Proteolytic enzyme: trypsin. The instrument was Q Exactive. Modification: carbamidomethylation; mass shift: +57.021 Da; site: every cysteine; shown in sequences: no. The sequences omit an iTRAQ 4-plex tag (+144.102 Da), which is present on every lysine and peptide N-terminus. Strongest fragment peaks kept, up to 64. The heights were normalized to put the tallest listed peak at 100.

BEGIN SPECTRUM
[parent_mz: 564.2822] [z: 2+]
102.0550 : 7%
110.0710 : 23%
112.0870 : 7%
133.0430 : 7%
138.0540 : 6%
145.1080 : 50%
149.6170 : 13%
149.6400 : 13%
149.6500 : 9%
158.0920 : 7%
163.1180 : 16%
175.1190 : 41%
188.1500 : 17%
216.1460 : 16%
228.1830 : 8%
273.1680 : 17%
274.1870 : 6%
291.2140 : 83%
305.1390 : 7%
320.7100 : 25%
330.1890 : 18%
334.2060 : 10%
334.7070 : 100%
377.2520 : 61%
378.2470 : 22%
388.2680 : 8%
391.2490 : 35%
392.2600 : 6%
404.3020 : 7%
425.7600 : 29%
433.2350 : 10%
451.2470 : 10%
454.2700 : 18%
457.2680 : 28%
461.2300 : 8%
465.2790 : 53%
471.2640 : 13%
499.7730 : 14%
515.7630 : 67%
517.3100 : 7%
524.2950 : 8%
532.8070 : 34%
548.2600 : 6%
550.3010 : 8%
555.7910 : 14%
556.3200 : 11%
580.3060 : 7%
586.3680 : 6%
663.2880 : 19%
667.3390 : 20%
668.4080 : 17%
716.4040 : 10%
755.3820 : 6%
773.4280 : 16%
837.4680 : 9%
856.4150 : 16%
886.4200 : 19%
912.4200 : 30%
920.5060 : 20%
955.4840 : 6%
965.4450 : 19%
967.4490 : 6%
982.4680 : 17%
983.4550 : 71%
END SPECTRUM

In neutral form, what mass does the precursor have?
It is 1126.550 Da, since (m/z − 1.00728) × 2 gives that value.

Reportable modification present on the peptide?
No.

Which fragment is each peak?
145.1080 whole tag | 188.1500 a1 | 216.1460 b1 | 273.1680 b2 | 274.1870 y1-NH3 | 291.2140 y1 | 330.1890 b3 | 378.2470 y2 | 433.2350 a4 | 461.2300 b4 | 465.2790 y3 | 548.2600 b5 | 580.3060 y4 | 663.2880 b6 | 667.3390 y5 | 912.4200 y8

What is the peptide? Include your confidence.
AGGMSDSSK (almost certain, 99%)

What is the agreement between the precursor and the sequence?
A theoretical m/z of 564.2839 puts the error at -3.0 ppm.

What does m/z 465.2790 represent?
m/z 465.2790 is identified as y3, representing the last 3 residues (SSK), charge 1+.

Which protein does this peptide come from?
Golgi-specific brefeldin A-resistance guanine nucleotide exchange factor 1 (Gbf1, Q6DFZ1), residues 218 to 226.

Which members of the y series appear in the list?
y1, y2, y3, y4, y5 and y8.